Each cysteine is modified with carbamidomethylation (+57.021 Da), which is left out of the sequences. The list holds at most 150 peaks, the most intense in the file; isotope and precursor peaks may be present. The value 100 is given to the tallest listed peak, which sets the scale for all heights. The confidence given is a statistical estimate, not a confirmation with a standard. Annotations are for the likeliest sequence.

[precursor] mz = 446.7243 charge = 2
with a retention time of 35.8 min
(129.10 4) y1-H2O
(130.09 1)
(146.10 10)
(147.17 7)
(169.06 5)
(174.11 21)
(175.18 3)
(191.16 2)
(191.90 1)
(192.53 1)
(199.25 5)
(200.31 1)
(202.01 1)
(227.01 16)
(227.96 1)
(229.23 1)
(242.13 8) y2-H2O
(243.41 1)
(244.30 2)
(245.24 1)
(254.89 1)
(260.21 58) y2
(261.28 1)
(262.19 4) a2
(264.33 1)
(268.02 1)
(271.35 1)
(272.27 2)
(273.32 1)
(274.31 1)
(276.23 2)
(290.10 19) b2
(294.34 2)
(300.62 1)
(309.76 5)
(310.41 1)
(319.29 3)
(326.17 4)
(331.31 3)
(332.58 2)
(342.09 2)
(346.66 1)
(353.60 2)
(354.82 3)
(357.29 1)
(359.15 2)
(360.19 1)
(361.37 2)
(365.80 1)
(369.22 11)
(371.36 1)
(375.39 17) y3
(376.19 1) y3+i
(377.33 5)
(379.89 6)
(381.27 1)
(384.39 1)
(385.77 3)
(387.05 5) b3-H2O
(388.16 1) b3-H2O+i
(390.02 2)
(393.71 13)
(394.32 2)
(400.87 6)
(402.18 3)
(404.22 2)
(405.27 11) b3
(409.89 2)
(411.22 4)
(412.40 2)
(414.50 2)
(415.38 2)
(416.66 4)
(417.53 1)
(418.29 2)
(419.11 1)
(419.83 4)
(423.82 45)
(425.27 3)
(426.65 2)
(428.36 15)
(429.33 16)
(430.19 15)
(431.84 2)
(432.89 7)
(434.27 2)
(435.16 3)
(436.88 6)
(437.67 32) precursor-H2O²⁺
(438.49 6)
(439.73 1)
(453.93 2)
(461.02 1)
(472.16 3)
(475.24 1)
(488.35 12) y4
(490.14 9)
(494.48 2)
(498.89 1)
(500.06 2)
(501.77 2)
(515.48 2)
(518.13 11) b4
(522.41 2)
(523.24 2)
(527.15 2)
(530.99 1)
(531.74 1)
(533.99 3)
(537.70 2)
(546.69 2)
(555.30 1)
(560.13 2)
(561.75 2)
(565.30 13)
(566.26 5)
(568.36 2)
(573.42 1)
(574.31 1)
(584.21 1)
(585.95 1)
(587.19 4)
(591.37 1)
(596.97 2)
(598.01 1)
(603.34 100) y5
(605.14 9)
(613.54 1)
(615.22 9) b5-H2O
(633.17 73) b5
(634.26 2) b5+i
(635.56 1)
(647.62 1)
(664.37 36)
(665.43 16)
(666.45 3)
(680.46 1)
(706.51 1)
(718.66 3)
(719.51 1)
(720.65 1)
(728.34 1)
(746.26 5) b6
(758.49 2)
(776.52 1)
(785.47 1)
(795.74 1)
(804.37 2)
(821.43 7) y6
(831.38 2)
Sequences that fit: {"AW[Dioxidation]DIDLK": "fairly confident"}
Mods: dioxidation on W2
Elemental formula: C40H61N9O14
Precursor error: +0.3 ppm
Share of listed intensity explained: 44%
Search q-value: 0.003
Precursor neutral mass: 891.434 Da

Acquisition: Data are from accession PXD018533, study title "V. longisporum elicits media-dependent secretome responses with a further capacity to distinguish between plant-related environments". This one is from Verticillium longisporum. Supernatant proteins precipitated with TCA/acetone, separated by 12% SDS-PAGE, lanes cut into ten slices, in-gel trypsin digestion; C18 PepMap nano-LC with LTQ Velos Pro MS/MS; Proteome Discoverer Sequest/Mascot search, spectral counting. Experimental condition: strain: Vl43; material: culture supernatant (exoproteome); medium: simulated xylem medium; time: 4 days in test medium after 4 days pre-culture. The digesting enzyme was trypsin. The instrument in this experiment was LTQ Orbitrap Velos; ions were fragmented by CID. MS2 resolution: low (0.5 m/z tolerance).